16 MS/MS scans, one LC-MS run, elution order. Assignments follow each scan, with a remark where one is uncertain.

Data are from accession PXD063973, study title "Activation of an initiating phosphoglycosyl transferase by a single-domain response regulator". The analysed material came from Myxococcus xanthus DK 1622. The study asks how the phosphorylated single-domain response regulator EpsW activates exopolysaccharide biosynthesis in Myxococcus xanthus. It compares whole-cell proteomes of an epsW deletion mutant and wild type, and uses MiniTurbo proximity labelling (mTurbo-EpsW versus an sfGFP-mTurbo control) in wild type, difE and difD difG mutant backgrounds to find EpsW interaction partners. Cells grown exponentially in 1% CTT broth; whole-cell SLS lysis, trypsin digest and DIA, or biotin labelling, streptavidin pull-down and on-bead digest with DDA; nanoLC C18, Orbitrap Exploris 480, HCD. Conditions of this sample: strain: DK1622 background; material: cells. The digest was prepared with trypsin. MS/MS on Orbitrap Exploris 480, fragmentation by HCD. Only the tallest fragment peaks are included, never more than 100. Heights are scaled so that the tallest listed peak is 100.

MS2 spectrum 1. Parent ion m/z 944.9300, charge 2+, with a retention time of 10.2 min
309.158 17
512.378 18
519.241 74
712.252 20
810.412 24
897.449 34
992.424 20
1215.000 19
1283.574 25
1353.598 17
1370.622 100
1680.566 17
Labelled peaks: 519.24 -> y6, 992.42 -> y11, 810.41 -> b8, 897.45 -> b9, 1283.57 -> b13, 1370.62 -> b14, 1353.60 -> b14-17
Likeliest peptide: RAPPESATSPDSSSPASASS
Match probability: 60%

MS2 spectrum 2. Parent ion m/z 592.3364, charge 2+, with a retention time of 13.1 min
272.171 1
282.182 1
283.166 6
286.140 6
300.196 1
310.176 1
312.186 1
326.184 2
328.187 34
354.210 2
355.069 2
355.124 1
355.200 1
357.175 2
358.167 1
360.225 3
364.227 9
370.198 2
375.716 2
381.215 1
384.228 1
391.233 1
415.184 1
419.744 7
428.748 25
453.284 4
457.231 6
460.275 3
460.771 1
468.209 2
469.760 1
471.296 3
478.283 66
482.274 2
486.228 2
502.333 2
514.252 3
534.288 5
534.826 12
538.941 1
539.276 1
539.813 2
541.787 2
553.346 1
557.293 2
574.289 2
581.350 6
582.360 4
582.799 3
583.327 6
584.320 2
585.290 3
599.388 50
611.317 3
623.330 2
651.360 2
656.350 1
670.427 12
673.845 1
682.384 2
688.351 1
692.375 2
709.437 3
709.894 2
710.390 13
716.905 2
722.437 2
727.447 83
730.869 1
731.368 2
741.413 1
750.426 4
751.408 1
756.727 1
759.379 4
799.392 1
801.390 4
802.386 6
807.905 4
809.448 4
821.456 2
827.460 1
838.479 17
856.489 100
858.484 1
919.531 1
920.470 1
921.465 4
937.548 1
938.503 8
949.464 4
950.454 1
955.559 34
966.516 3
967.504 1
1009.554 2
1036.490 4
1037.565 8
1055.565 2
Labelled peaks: 360.23 -> y3, 502.33 -> y4, 599.39 -> y5, 300.20 -> y5^2, 670.43 -> y6, 727.45 -> y7, 364.23 -> y7^2, 856.49 -> y8, 428.75 -> y8^2, 955.56 -> y9, 478.28 -> y9^2, 534.83 -> y10^2, 328.19 -> b3, 457.23 -> b4, 514.25 -> b5, 585.29 -> b6, 938.50 -> b9, 1037.57 -> b10, 582.36 -> y5-17, 838.48 -> y8-18, 419.74 -> y8-18^2, 937.55 -> y9-18, 310.18 -> b3-18, 921.47 -> b9-17, 557.29 -> a6, 286.14 -> int. VEG, 357.18 -> int. VEGA, 453.28 -> int. PK(me)NV
Likeliest peptide: DLVEGAPK(me)NVK
Match probability: 90%

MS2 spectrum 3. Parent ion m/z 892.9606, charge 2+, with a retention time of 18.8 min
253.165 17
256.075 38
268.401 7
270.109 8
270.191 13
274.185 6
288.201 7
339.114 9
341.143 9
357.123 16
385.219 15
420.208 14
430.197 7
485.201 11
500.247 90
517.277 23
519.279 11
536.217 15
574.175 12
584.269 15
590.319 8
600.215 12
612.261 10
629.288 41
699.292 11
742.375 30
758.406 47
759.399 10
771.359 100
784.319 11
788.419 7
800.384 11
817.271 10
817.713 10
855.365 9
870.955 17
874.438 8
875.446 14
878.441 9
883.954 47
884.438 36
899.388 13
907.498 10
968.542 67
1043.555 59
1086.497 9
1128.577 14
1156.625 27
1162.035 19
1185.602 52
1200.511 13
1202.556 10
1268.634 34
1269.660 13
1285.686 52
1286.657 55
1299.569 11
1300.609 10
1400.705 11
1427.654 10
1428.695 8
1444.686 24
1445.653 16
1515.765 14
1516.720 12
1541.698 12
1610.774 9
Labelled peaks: 517.28 -> y5, 788.42 -> y8, 1043.56 -> y11, 1156.63 -> y12, 1285.69 -> y13, 1400.71 -> y14, 270.19 -> b2, 385.22 -> b3, 500.25 -> b4, 629.29 -> b5, 742.38 -> b6, 1268.63 -> b12, 1610.77 -> b16, 253.17 -> b2-17, 612.26 -> b5-17, 883.95 -> parent-18^2, 884.44 -> parent-17^2
Likeliest peptide: IRDDEIPSATGIPSSAR
Match probability: 99%

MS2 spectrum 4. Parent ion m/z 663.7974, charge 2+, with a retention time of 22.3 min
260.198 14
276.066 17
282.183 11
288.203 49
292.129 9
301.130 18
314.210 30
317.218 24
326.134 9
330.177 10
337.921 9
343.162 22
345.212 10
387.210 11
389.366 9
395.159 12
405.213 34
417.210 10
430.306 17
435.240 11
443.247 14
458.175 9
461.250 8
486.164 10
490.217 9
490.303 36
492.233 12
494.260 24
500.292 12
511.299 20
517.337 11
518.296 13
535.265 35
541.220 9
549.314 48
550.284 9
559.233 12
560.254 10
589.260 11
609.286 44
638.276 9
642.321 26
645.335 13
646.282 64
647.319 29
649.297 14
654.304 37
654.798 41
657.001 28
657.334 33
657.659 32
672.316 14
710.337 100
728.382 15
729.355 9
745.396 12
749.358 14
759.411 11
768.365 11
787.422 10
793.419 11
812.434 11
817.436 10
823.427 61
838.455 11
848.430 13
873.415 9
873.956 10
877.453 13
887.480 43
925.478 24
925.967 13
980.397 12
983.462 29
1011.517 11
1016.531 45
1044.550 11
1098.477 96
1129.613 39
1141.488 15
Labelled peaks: 494.26 -> y4, 609.29 -> y5, 710.34 -> y6, 823.43 -> y7, 983.46 -> y8, 492.23 -> y8^2, 1098.48 -> y9, 980.40 -> b8, 541.22 -> y9-17^2, 326.13 -> b3-18, 486.16 -> b4-18, 654.80 -> parent-18^2
Likeliest peptide: EVDC(cam)LTDFEAK
Match probability: 99%

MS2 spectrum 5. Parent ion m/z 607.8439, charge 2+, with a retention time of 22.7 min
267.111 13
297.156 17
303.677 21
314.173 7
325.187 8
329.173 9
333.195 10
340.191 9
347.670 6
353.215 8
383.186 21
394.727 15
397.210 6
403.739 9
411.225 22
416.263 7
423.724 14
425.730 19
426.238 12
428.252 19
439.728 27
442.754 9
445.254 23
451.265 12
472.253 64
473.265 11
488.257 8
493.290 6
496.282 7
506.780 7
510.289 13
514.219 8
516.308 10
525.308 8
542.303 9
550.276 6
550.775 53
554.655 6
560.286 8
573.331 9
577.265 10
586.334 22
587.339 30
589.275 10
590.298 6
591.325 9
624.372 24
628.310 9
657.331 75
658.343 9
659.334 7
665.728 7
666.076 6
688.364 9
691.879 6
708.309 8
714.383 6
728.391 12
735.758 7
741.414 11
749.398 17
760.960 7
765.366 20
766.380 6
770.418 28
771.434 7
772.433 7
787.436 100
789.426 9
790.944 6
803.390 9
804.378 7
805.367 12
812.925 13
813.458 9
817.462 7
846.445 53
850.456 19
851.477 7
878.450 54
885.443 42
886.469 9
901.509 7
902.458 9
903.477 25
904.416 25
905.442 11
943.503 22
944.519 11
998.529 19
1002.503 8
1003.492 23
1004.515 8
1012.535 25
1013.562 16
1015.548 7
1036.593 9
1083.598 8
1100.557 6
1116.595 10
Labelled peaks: 428.25 -> y4, 591.33 -> y5, 525.31 -> b5, 624.37 -> b6, 787.44 -> b7, 442.75 -> b8^2, 1012.54 -> b9, 506.78 -> b9^2, 1083.60 -> b10, 542.30 -> b10^2, 314.17 -> y3-17, 411.23 -> y4-17, 770.42 -> b7-17
Likeliest peptide: KPVAEVYPQAL
Match probability: 98%

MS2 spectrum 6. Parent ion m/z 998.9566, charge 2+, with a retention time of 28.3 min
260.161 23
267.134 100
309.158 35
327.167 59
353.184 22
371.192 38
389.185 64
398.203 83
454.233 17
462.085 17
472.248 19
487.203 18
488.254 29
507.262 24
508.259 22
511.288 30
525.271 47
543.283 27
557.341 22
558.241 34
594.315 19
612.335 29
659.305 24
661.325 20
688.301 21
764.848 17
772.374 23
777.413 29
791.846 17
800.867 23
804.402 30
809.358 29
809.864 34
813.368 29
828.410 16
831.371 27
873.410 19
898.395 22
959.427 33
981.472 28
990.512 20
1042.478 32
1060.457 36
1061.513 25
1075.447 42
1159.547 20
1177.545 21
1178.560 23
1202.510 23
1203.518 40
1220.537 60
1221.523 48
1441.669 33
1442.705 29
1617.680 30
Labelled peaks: 267.13 -> y2, 777.41 -> y7, 371.19 -> b3, 472.25 -> b4, 543.28 -> b5, 831.37 -> b7, 959.43 -> b8, 1060.46 -> b9, 1617.68 -> b14, 353.18 -> b3-18, 454.23 -> b4-18, 525.27 -> b5-18, 813.37 -> b7-18, 1042.48 -> b9-18, 1202.51 -> b10-18, 309.16 -> int. PTQ-18, 327.17 -> int. PTQ, 398.20 -> int. PTQA, 511.29 -> int. PTQAI, 612.34 -> int. PTQAIT
Likeliest peptide: ELQTAC(cam)QQTC(cam)PTQAITF
Match probability: 99%

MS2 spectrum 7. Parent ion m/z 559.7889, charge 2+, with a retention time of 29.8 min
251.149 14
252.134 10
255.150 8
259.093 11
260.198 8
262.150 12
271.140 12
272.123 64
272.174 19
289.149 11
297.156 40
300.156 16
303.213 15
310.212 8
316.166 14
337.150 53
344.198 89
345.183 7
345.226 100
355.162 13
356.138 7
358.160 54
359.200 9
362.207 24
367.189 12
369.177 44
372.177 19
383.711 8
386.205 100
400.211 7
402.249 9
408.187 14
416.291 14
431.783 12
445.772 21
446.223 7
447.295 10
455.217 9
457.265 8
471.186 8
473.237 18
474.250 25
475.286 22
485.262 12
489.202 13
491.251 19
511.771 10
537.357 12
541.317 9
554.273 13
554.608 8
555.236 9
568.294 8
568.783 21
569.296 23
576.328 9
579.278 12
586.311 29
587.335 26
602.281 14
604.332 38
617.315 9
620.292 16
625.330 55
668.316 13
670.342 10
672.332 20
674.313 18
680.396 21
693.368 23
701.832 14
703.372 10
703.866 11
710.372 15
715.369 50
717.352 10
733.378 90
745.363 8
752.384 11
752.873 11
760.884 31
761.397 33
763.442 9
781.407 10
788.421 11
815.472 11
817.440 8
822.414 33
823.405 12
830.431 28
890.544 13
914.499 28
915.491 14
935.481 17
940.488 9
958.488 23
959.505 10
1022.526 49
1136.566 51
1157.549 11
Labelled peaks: 289.15 -> y3, 386.21 -> y4, 362.21 -> b3, 475.29 -> b4, 604.33 -> b5, 733.38 -> b6, 830.43 -> b7, 958.49 -> b8, 271.14 -> y3-18, 272.12 -> y3-17, 369.18 -> y4-17, 344.20 -> b3-18, 715.37 -> b6-18, 940.49 -> b8-18, 447.30 -> a4, 297.16 -> int. PQA, 337.15 -> int. EPQ-18, 355.16 -> int. EPQ, 372.18 -> int. LEE, 457.27 -> int. TLLE, 485.26 -> int. LLEE
Likeliest peptide: FTLLEEPQAA
Match probability: 99%

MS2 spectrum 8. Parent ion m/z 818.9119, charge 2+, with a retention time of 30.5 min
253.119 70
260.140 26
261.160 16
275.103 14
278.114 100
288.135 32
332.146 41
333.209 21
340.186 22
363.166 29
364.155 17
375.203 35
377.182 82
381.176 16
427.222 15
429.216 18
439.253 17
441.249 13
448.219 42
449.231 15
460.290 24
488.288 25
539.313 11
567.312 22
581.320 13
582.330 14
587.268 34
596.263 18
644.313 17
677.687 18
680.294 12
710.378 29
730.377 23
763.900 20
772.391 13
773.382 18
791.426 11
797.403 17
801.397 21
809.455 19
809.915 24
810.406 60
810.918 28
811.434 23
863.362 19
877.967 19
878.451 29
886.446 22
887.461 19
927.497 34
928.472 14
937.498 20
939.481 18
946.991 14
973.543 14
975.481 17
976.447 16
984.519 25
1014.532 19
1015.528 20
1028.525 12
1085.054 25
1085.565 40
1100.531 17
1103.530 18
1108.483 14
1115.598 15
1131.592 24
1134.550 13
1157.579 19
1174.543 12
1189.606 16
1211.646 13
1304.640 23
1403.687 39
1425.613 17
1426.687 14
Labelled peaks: 253.12 -> y2, 381.18 -> y3, 1189.61 -> y11, 278.11 -> b2, 377.18 -> b3, 448.22 -> b4, 1028.53 -> b10, 1157.58 -> b11, 363.17 -> y3-18, 364.16 -> y3-17, 975.48 -> y9-18, 976.45 -> y9-17, 809.92 -> parent-18^2, 810.41 -> parent-17^2, 340.19 -> int. PIE, 427.22 -> int. SPIE, 439.25 -> int. PIEV, 567.31 -> int. PIEVQ, 730.38 -> int. PIEVQY
Likeliest peptide: YNVAPVSSPIEVQYA
Match probability: 99%

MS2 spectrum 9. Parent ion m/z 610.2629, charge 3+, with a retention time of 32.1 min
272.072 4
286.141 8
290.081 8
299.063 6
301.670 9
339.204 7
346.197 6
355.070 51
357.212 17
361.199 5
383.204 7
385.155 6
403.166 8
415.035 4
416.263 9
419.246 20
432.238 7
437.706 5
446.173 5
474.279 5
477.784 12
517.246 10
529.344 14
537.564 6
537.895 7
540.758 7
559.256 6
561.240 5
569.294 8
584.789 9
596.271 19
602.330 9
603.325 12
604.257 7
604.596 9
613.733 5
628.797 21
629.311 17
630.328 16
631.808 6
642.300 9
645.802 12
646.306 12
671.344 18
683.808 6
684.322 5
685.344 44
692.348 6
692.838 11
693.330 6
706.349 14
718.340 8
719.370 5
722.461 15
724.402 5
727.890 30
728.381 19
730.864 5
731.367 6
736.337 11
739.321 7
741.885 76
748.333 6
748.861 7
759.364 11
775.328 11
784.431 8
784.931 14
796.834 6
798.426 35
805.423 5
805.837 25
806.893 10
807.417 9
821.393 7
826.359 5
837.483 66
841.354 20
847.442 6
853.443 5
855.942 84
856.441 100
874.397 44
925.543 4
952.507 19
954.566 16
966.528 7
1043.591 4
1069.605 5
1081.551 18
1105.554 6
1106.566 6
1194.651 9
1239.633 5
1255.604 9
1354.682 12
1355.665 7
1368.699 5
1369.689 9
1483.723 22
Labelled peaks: 361.20 -> y2, 474.28 -> y3, 603.33 -> y4, 718.34 -> y5, 683.81 -> y11^2, 748.33 -> y12^2, 805.84 -> y13^2, 537.56 -> y13^3, 841.35 -> y14^2, 561.24 -> y14^3, 739.32 -> y12-18^2, 796.83 -> y13-18^2, 604.26 -> parent-18^3, 604.60 -> parent-17^3, 537.90 -> y13^3+i
Likeliest peptide: FADESPEPSLDELWR + a calcium ion in place of two protons (+37.947 Da) (site open)
Match probability: 40%

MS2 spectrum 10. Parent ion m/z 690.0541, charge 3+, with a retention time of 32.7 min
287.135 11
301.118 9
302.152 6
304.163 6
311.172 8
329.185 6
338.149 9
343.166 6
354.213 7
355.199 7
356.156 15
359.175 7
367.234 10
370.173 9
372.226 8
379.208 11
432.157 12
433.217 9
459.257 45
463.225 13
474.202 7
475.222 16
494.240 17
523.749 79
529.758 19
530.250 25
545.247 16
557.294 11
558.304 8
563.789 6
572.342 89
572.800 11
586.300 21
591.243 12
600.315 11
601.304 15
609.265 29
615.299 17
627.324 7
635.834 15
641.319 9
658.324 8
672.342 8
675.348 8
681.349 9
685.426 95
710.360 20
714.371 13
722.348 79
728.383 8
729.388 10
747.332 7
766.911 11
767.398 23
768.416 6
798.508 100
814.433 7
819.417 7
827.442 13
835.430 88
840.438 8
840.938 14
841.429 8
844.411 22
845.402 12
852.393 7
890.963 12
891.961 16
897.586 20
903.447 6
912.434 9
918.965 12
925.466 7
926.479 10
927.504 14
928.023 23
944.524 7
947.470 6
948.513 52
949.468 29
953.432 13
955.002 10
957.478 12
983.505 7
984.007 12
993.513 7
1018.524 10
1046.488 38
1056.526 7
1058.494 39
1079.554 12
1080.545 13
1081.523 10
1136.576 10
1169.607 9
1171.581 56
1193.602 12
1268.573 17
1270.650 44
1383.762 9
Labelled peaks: 372.23 -> y3, 459.26 -> y4, 572.34 -> y5, 685.43 -> y6, 798.51 -> y7, 897.59 -> y8, 927.50 -> y16^2, 329.19 -> b3, 557.29 -> b5, 814.43 -> b7, 1058.49 -> b9, 529.76 -> b9^2, 1171.58 -> b10, 586.30 -> b10^2, 1270.65 -> b11, 635.83 -> b11^2, 1383.76 -> b12, 354.21 -> y3-18, 355.20 -> y3-17, 311.17 -> b3-18, 925.47 -> b8-18, 627.32 -> b11-17^2
Likeliest peptide: TLNDLKEEDLVIILSQPK
Match probability: 99%

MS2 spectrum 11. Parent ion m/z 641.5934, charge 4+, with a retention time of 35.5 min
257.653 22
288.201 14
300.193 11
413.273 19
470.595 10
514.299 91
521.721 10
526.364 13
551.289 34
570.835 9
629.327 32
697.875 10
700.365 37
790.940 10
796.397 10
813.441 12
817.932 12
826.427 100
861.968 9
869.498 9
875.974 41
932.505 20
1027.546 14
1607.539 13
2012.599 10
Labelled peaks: 288.20 -> y2, 514.30 -> y4, 257.65 -> y4^2, 629.33 -> y5, 700.37 -> y6, 813.44 -> y7, 826.43 -> b15^2, 932.51 -> b17^2
Likeliest peptide: ALQLLQPLGQVHTVDVLADPEIR + a calcium ion in place of two protons (+37.947 Da) (site open)
Match probability: 40%

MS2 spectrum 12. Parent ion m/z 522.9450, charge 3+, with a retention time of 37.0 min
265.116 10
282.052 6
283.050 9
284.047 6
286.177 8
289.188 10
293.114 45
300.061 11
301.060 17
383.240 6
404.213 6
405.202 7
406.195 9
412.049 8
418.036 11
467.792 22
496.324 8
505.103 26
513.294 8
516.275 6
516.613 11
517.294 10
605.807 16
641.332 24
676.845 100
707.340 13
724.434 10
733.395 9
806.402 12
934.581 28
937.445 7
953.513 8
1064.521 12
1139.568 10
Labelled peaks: 289.19 -> y3, 404.21 -> y4, 517.29 -> y5, 1139.57 -> y11, 605.81 -> y12^2, 641.33 -> y13^2, 676.85 -> y14^2, 733.40 -> y15^2, 286.18 -> b3, 707.34 -> b8, 806.40 -> b9, 937.45 -> b10
Likeliest peptide: TLAAADAAVMLIDAAK plus a sodium ion in place of a proton (+21.982 Da), site not determined
Match probability: 90%

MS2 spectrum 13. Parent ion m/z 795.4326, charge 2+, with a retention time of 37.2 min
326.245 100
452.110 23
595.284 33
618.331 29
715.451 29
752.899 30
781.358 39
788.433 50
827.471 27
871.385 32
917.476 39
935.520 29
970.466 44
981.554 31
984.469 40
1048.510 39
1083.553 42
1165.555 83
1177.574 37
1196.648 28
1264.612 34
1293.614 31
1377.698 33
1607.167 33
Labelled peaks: 595.28 -> y4, 781.36 -> y6, 1165.56 -> y10, 1264.61 -> y11, 1377.70 -> y12, 326.25 -> b3
Likeliest peptide: VLLVGDLVADHYIY
Match probability: 90%

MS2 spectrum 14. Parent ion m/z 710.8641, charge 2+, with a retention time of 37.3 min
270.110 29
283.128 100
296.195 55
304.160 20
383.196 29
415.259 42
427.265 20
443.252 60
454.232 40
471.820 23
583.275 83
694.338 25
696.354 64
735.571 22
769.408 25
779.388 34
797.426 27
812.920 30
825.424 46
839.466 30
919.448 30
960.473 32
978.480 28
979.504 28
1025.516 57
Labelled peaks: 283.13 -> y2, 978.48 -> y9, 443.25 -> b4, 825.42 -> b8, 1025.52 -> b10, 960.47 -> y9-18, 296.20 -> b3-18, 694.34 -> b7-18, 415.26 -> a4, 270.11 -> int. PGD, 383.20 -> int. PGDL, 454.23 -> int. PGDLA, 583.28 -> int. PGDLAE
Likeliest peptide: LSLEPGDLAELTY
Match probability: 90%

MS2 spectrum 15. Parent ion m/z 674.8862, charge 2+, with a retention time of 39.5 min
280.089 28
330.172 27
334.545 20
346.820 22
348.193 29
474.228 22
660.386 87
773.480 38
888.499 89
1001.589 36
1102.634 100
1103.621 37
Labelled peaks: 660.39 -> y6, 773.48 -> y7, 888.50 -> y8, 1001.59 -> y9, 1102.63 -> y10, 348.19 -> b3
Likeliest peptide: FVTLDLPFALGR
Match probability: 90%

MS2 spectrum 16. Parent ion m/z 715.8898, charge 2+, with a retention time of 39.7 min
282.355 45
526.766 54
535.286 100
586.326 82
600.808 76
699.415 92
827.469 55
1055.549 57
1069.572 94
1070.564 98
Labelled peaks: 586.33 -> b5, 699.42 -> b6, 827.47 -> b7, 1069.57 -> b9
Likeliest peptide: LPVEFIQQNMVL
Match probability: 80%